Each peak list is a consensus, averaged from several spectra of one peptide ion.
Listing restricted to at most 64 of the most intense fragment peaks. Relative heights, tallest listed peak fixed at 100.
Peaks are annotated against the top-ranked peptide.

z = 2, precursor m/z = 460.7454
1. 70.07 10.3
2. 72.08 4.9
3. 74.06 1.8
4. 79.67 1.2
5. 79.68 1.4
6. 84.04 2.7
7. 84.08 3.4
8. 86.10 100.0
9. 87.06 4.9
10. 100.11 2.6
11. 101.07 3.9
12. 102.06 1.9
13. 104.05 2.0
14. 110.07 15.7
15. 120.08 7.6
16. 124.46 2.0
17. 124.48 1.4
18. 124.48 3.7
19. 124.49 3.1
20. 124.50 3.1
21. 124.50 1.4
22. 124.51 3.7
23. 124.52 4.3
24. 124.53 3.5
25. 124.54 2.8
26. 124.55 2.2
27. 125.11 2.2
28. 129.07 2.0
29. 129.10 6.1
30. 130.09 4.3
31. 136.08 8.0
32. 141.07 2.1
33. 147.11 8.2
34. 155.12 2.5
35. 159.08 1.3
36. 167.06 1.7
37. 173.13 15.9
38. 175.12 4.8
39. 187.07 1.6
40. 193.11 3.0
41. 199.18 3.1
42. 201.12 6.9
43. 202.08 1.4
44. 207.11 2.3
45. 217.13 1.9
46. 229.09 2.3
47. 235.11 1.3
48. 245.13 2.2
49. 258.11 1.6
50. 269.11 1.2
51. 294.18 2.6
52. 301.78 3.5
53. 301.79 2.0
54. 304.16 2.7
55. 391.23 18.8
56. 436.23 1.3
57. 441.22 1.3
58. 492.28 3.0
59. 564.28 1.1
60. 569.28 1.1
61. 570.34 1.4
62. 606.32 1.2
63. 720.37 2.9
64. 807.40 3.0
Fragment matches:
ion	m/z
y1	147.11
y2	294.18
y3	391.23
y4	492.28
y5	606.32
y6	720.37
y7	807.40
b2	201.12
y1-H2O	129.10
y1-NH3	130.09
a2	173.13
int(SN)	202.08
int(PF-CO)	217.13
int(NN)	229.09
int(PF)	245.13
immonium P	70.07
immonium T	74.06
immonium K-NH3	84.08
immonium L/I	86.10
immonium N	87.06
immonium F	120.08
Potential peptides:
1. LSNNTPFK | 0.99
Formula: C41H65N11O13; Intensity explained: 63%; Protein match: Putative glucose-6-phosphate 1-epimerase (yeaD, P39173); Location: 61-68; Organism: Escherichia coli; Residues whose order the peaks leave open: none

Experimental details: Species sampled: Escherichia coli. Fragment ions were generated by HCD.